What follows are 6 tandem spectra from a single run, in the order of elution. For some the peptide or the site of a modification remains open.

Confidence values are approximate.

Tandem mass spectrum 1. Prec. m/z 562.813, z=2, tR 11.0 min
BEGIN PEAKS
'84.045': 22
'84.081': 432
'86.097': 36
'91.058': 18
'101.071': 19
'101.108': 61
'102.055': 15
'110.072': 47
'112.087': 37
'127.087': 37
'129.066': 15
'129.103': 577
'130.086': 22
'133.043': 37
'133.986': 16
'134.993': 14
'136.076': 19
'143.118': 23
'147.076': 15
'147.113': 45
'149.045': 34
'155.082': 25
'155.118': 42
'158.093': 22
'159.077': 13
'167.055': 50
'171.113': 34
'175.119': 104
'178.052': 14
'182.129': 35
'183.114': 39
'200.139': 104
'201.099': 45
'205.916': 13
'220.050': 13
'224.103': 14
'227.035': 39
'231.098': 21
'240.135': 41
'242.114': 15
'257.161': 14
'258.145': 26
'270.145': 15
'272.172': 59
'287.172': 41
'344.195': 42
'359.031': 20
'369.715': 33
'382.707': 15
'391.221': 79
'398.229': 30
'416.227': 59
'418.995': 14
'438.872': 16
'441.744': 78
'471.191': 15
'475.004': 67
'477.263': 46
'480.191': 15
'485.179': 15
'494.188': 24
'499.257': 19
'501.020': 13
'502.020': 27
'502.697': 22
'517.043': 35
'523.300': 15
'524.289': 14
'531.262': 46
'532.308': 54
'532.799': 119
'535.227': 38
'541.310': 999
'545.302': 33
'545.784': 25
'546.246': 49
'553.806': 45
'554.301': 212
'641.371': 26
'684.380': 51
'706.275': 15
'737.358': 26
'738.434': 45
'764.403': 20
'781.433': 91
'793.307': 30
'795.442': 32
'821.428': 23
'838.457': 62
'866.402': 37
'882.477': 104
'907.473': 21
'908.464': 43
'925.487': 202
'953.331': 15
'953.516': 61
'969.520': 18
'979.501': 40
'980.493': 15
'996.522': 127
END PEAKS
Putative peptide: KASGPPK[Carbamyl]GPSR
ID confidence: probable
Next best: n/a
Protein: Cysteine-rich protein 2 (CRIP2, P52943); Taxon: Homo sapiens
Labelled peaks: 175.119 = y1+, 416.227 = y4+, 684.380 = y6+, 781.433 = y7+, 391.221 = y7++, 838.457 = y8+, 925.487 = y9+, 996.522 = y10+, 200.139 = b2+, 287.172 = b3+, 344.195 = b4+, 158.093 = y1-NH3+, 764.403 = y7-NH3+, 382.707 = y7-NH3++, 821.428 = y8-NH3+, 907.473 = y9-H2O+, 908.464 = y9-NH3+, 979.501 = y10-NH3+, 182.129 = b2-H2O+, 183.114 = b2-NH3+, 270.145 = b3-NH3+, 101.108 = a1+, 553.806 = precursor-H2O++, 554.301 = precursor-NH3++, 224.103 = internal-SGP-H2O, 242.114 = internal-SGP, 84.081 = imm. K-NH3, 112.087 = imm. R-NH3

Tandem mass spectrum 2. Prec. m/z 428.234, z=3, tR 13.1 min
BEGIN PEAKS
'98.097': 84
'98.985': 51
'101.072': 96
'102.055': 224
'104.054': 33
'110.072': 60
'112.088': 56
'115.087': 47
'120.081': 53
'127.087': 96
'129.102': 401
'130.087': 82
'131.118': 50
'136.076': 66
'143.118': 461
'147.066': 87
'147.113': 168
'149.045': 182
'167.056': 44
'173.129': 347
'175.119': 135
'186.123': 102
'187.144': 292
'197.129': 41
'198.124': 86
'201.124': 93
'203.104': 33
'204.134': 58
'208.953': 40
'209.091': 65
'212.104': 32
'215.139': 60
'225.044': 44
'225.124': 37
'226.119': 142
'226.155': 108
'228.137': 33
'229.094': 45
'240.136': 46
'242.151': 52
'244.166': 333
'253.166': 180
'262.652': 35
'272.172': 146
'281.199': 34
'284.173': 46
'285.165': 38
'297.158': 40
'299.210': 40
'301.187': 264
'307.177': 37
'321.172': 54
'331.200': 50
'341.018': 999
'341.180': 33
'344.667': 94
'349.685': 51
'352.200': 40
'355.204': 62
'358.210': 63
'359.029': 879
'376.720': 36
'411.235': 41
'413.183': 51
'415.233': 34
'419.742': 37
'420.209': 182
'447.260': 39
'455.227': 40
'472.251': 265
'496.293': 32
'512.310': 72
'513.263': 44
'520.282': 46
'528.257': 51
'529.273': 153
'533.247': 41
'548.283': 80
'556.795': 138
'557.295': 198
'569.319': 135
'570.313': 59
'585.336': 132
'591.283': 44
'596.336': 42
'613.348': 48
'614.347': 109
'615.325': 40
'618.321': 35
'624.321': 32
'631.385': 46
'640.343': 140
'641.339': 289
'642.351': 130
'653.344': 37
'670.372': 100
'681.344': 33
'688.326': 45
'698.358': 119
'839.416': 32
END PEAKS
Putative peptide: [Carbamidomethyl]-IRQNEINNPK
ID confidence: likely
Next best: IRQNE[Carbamidomethyl]INNPK, unlikely
Labelled peaks (best match): 147.113 = y1+, 244.166 = y2+, 358.210 = y3+, 472.251 = y4+, 585.336 = y5+, 556.795 = y9++, 228.137 = b3++, 569.319 = b4+, 285.165 = b4++, 698.358 = b5+, 349.685 = b5++, 129.102 = y1-H2O+, 130.087 = y1-NH3+, 226.155 = y2-H2O+, 341.180 = y3-NH3+, 455.227 = y4-NH3+, 548.283 = y9-NH3++, 143.118 = a1+, 101.072 = imm. Q, 102.055 = imm. E, 112.088 = imm. R-NH3

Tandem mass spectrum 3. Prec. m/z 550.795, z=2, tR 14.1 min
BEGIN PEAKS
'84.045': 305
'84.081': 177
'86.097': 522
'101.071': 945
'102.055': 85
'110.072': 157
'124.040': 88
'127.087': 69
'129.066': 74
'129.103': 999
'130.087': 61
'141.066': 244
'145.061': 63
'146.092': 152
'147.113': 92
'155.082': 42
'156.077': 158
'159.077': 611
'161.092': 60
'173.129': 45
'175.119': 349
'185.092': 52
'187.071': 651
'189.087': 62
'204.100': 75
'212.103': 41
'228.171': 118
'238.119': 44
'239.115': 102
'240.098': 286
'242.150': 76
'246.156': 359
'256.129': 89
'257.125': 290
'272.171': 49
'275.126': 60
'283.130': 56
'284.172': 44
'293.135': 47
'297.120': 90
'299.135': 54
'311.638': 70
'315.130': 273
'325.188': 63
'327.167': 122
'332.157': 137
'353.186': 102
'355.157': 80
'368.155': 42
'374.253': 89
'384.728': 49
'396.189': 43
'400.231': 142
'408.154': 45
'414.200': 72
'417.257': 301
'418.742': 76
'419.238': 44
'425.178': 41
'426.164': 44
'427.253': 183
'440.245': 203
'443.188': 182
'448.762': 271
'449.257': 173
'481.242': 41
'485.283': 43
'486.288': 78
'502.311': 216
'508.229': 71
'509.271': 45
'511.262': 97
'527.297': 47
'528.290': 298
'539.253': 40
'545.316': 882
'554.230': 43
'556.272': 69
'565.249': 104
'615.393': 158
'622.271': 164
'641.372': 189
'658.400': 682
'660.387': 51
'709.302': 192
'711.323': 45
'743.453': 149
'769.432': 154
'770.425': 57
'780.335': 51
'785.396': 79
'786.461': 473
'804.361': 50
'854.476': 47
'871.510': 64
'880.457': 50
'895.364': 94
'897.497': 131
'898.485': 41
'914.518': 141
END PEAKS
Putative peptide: GEQQIQK[Carbamyl]AR
ID confidence: probable
Next best: n/a
Protein: FACT complex subunit SPT16 (SUPT16H, Q9Y5B9); Taxon: Homo sapiens
Labelled peaks: 175.119 = y1+, 246.156 = y2+, 417.257 = y3+, 545.316 = y4+, 658.400 = y5+, 786.461 = y6+, 914.518 = y7+, 187.071 = b2+, 315.130 = b3+, 443.188 = b4+, 556.272 = b5+, 400.231 = y3-NH3+, 528.290 = y4-NH3+, 641.372 = y5-NH3+, 769.432 = y6-NH3+, 897.497 = y7-NH3+, 297.120 = b3-H2O+, 425.178 = b4-H2O+, 426.164 = b4-NH3+, 159.077 = a2+, 242.150 = internal-QI, 257.125 = internal-QQ, 84.045 = imm. E-H2O, 86.097 = imm. L/I, 101.071 = imm. Q, 102.055 = imm. E

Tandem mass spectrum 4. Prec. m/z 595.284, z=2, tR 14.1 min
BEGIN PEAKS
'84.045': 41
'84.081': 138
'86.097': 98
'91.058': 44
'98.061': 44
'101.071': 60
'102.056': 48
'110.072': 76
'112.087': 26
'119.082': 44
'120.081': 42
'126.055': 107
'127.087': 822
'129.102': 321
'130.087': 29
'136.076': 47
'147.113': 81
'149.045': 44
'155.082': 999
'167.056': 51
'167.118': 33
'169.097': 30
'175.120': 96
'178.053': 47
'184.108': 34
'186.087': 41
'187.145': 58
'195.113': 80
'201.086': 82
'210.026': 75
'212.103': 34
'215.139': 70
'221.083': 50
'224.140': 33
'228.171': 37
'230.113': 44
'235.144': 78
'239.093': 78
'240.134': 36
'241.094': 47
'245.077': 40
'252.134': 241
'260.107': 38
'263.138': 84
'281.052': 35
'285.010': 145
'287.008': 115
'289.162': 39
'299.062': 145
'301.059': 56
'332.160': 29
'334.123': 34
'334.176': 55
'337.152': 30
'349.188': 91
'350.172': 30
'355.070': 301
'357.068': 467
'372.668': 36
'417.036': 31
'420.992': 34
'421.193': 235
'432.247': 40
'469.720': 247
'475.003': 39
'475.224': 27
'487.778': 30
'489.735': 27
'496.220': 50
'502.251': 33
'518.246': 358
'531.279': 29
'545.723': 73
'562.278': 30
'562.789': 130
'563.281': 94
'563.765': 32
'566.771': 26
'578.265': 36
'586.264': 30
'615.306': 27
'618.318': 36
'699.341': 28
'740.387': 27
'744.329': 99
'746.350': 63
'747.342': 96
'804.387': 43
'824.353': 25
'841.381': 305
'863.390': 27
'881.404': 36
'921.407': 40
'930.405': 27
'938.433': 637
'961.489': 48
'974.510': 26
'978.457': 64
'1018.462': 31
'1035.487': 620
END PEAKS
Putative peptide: GPPPPPGDE[Carbamidomethyl]NR
ID confidence: likely
Next best: GPPPPPGD[Carbamidomethyl]ENR, unlikely
Labelled peaks (best match): 175.120 = y1+, 289.162 = y2+, 475.224 = y3+, 744.329 = y6+, 372.668 = y6++, 841.381 = y7+, 421.193 = y7++, 938.433 = y8+, 469.720 = y8++, 1035.487 = y9+, 518.246 = y9++, 566.771 = y10++, 155.082 = b2+, 252.134 = b3+, 349.188 = b4+, 824.353 = y7-NH3+, 921.407 = y8-NH3+, 1018.462 = y9-NH3+, 127.087 = a2+, 224.140 = a3+, 167.118 = internal-PP-CO, 195.113 = internal-PP, 112.087 = imm. R-NH3

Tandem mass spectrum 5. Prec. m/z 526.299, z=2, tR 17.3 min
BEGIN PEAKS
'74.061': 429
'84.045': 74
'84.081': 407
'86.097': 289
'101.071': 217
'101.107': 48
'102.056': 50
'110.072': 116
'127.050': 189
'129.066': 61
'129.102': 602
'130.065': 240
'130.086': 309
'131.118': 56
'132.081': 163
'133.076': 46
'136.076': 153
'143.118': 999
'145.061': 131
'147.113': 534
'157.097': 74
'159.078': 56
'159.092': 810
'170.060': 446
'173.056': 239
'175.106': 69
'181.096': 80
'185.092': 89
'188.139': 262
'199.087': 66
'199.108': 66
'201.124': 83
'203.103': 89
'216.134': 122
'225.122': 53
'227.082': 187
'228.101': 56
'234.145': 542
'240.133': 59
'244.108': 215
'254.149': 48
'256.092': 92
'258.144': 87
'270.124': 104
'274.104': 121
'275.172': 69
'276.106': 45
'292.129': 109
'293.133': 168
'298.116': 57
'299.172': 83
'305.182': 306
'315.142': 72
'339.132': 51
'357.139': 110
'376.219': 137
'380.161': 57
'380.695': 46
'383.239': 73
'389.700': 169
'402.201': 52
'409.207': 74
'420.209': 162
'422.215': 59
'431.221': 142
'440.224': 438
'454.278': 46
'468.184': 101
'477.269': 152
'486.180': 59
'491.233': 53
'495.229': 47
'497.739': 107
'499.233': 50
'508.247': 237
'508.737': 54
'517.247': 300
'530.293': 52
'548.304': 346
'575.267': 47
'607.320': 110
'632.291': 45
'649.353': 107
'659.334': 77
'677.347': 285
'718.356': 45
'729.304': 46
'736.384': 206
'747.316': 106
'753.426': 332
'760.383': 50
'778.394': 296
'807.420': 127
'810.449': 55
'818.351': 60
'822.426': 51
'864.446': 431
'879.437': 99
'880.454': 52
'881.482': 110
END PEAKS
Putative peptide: [Carbamidomethyl]-LQGEIAHVK
ID confidence: possible
Next best: n/a
Labelled peaks: 147.113 = y1+, 383.239 = y3+, 454.278 = y4+, 753.426 = y7+, 881.482 = y8+, 299.172 = b2+, 129.102 = y1-H2O+, 130.086 = y1-NH3+, 864.446 = y8-NH3+, 143.118 = a1+, 84.045 = imm. E-H2O, 84.081 = imm. K-NH3, 86.097 = imm. L/I, 101.071 = imm. Q, 101.107 = imm. K, 102.056 = imm. E, 110.072 = imm. H

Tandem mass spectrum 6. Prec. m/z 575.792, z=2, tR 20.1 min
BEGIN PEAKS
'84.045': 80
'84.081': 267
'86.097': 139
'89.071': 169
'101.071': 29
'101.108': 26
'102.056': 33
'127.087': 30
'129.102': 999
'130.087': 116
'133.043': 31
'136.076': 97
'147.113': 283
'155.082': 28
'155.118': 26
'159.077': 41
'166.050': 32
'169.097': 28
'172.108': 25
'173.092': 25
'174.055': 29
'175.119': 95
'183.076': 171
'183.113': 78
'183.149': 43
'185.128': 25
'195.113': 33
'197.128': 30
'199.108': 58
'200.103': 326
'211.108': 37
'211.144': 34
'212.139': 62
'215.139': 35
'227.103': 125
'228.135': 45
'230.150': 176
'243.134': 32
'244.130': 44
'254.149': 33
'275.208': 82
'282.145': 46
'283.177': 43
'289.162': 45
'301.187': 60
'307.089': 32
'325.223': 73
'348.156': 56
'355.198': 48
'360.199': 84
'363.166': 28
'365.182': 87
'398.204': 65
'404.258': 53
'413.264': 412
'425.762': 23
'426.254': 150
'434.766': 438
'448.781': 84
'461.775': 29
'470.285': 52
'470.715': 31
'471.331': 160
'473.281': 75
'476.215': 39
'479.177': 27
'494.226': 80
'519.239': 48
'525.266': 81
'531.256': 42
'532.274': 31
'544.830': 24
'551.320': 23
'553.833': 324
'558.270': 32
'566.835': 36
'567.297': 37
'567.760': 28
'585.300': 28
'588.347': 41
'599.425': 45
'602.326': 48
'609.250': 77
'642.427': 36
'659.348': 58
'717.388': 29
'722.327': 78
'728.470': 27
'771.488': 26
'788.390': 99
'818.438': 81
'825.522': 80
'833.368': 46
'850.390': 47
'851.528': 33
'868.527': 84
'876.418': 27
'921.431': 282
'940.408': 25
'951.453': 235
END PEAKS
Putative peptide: TKAQLDEW[Dioxidation]K
ID confidence: probable
Next best: n/a
Protein: RNA-binding protein 25 (RBM25, P49756); Taxon: Homo sapiens
Labelled peaks: 147.113 = y1+, 365.182 = y2+, 494.226 = y3+, 609.250 = y4+, 850.390 = y6+, 921.431 = y7+, 525.266 = y8++, 230.150 = b2+, 301.187 = b3+, 129.102 = y1-H2O+, 130.087 = y1-NH3+, 348.156 = y2-NH3+, 476.215 = y3-H2O+, 833.368 = y6-NH3+, 212.139 = b2-H2O+, 283.177 = b3-H2O+, 84.045 = imm. E-H2O, 84.081 = imm. K-NH3, 86.097 = imm. L/I, 101.071 = imm. Q, 101.108 = imm. K, 102.056 = imm. E

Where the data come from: Derived from Homo sapiens. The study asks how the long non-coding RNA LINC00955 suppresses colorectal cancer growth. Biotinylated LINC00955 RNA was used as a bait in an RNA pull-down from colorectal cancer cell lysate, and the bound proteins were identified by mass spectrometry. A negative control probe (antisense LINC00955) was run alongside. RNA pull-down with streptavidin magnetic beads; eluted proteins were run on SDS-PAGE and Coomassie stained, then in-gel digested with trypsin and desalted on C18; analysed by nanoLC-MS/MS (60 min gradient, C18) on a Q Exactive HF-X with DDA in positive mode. enzyme=trypsin. Fragmented using HCD.